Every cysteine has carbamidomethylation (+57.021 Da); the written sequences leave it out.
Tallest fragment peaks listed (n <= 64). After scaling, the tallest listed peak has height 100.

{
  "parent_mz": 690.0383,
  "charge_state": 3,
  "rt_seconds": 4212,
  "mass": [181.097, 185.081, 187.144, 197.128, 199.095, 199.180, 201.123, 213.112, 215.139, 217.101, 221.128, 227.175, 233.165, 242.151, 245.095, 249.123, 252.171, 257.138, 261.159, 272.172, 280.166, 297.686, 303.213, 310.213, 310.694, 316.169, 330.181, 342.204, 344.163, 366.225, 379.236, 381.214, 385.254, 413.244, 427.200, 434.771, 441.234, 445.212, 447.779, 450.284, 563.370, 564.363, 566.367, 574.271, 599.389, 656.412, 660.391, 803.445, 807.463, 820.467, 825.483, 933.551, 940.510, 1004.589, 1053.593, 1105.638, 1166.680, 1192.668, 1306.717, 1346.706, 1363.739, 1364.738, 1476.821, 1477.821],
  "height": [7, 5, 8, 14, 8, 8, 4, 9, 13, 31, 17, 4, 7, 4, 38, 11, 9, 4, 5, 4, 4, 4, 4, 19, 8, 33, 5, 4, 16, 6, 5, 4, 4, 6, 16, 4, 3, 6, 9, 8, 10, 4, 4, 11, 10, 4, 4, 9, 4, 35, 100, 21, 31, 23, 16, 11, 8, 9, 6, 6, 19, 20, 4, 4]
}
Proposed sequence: [+26.0157]-M[+15.9949]AVTFIGNSTAIQELFKR
Chance of being right: 90%
Theoretical neutral mass: 2067.0823 Da; Intensity explained: 54%; Taxon: Homo sapiens; Order not shown by the fragments: M1-A2, Q13-E14, K17-R18
Marked peaks: 303.213 y2+; 450.284 y3+; 563.370 y4+; 820.467 y6+; 933.551 y7+; 1004.589 y8+; 1105.638 y9+; 1192.668 y10+; 1306.717 y11+; 1363.739 y12+; 1476.821 y13+; 245.095 b2+; 344.163 b3+; 445.212 b4+; 803.445 y6-NH3+; 1346.706 y12-NH3+; 181.097 b2-CH4SO+; 280.166 b3-CH4SO+; 381.214 b4-CH4SO+; 427.200 b4-H2O+; 574.271 b5-H2O+; 217.101 a2+; 316.169 a3+; 201.123 internal VT; 221.128 internal TF-CO; 233.165 internal FI-CO; 242.151 internal IQ; 249.123 internal TF; 261.159 internal FI; 1364.738 y12+ iso1; 1477.821 y13+ iso1

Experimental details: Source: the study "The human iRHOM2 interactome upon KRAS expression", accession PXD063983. The material is from Homo sapiens. Protease for the digest: trypsin. Fragmentation was carried out by HCD, with Q Exactive as the instrument.